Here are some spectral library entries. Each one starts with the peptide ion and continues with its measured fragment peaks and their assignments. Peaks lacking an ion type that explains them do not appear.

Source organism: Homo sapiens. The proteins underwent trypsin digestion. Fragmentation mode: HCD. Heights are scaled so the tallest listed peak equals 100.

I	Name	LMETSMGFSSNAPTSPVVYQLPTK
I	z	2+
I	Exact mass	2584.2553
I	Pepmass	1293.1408
# Ion m/z,RelativeIntensity (%),Ion
217.137,6,a_2
245.132,4,b_2
248.160,4,y_2
261.090,4,internal ME
345.213,39,y_3
362.138,4,internal MET
374.174,5,b_3
458.297,15,y_4
581.328,5,internal PTSPVV
586.360,9,y_5
700.400,6,internal PVVYQL
749.420,28,y_6
848.486,14,y_7
879.373,4,b_8-H2O
897.385,4,b_8
966.397,3,b_9-H2O
1044.610,31,y_9
1131.648,9,y_10
1232.680,4,y_11
1238.524,5,b_12-H2O
1256.528,17,b_12
1329.742,100,y_12
1400.785,19,y_13
1514.828,14,y_14
1601.852,18,y_15
1688.889,29,y_16
1835.958,6,y_17
1892.974,17,y_18
2024.020,3,y_19
2025.025,6,y_19 M+1
Conf.: firm, 99%